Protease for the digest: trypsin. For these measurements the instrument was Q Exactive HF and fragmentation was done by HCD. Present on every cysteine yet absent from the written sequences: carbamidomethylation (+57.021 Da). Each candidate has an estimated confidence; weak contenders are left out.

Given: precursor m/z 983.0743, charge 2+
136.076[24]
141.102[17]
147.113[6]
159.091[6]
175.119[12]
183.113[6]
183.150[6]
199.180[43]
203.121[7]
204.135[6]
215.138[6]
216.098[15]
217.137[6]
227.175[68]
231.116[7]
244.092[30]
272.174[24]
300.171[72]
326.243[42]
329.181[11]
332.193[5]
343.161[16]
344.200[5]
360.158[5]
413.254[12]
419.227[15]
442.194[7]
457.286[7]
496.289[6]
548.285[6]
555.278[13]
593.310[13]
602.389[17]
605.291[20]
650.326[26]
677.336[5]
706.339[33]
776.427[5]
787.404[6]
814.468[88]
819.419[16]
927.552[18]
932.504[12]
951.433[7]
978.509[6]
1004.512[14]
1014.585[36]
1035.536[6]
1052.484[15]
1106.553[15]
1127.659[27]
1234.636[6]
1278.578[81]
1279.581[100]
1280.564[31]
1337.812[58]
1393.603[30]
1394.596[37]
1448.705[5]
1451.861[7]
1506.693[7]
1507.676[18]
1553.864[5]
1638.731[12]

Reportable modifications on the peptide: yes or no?
No, nothing to report.

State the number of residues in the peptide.
The peptide is 17 residues long.

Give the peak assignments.
y1 147.11
y5 602.39
y7 814.47
y8 927.55
y9 1014.59
y10 1127.66
y12 1337.81
y13 1451.86
b2 300.17
b3 413.25
b4-H2O 496.29
a2 272.17
int. LTN 329.18
int. PDTQ 442.19
int. PDTQL 555.28
imm(W) 159.09

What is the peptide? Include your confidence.
IWLTNPILSIPDTQLLK - 99%
Likely co-fragmented peptide: LLVMIDPETWDQAFER/2 at m/z 981.99, with y1 175.12, b2 227.18, b3 326.24, b4 457.29, y5 650.33, y7 951.43, y8 1052.48, y10 1278.58, y11 1393.60, y12 1506.69